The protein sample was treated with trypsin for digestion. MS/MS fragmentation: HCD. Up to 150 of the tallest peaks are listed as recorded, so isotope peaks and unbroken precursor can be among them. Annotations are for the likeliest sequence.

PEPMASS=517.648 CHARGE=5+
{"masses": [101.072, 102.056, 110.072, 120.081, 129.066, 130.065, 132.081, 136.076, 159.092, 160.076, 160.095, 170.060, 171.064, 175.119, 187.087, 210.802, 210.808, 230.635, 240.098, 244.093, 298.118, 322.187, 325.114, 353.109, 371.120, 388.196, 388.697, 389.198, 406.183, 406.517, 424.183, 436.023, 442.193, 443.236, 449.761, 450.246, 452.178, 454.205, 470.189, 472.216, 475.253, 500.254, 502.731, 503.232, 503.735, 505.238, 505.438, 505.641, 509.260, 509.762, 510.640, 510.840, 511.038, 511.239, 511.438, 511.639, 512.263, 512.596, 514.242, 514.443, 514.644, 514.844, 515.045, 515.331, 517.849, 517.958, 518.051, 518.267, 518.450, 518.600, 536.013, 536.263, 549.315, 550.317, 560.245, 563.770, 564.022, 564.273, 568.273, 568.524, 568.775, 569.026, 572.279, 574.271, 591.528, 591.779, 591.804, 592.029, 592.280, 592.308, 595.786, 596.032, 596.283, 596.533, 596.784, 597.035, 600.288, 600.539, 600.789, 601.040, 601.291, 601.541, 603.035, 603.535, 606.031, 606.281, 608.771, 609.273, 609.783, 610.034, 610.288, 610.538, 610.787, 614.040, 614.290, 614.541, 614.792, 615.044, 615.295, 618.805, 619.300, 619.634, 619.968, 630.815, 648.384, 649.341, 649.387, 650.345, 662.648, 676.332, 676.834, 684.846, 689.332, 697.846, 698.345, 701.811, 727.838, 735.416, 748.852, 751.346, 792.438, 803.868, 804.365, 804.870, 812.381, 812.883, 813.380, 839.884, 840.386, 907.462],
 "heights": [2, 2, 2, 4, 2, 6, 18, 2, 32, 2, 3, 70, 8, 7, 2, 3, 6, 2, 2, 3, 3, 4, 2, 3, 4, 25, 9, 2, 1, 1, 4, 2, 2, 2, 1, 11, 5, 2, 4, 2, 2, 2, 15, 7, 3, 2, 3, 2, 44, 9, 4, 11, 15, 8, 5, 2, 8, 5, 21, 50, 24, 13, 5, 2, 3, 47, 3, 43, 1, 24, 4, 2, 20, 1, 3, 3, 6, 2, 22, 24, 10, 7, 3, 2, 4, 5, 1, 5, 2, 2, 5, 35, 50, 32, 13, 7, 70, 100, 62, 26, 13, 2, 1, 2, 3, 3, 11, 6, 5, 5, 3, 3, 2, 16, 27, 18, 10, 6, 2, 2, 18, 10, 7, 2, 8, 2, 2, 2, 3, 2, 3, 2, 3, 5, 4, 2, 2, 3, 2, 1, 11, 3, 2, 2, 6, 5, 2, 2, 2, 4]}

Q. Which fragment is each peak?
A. y1 +R 175.119; y3²⁺ +RE 230.635; y5²⁺ +WE 388.196; y7²⁺ +ND 502.731; y8²⁺ +D 560.245; y9²⁺ +P 608.771; y9³⁺ 406.183; y10²⁺ +W 701.811; y11²⁺ +V 751.346; y14³⁺ +PTR 619.300; b4 600.288; b9²⁺ 591.804; b10²⁺ +W 684.846; y3-NH3 443.236; y4-NH3 572.279; b2-NH3 298.118; b10-NH3²⁺ 676.332; parent-NH3⁵⁺ 514.242; immonium Q 101.072; immonium E 102.056; immonium W 159.092; immonium W+i 160.095; y5²⁺+i 388.697; y5²⁺+2i 389.198; y9³⁺+i 406.517; y7²⁺+i 503.232; y7²⁺+2i 503.735; parent-NH3⁵⁺+i 514.443; parent-NH3⁵⁺+2i 514.644; parent-NH3⁵⁺+3i 514.844; b9²⁺+i 592.308; y9²⁺+i 609.273; y14³⁺+i 619.634; y14³⁺+2i 619.968

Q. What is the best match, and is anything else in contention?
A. WQEREPTRVWPDNDWERER
Estimated confidence: confident
Alternative assignments: none

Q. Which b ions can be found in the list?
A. b4, b9 and b10.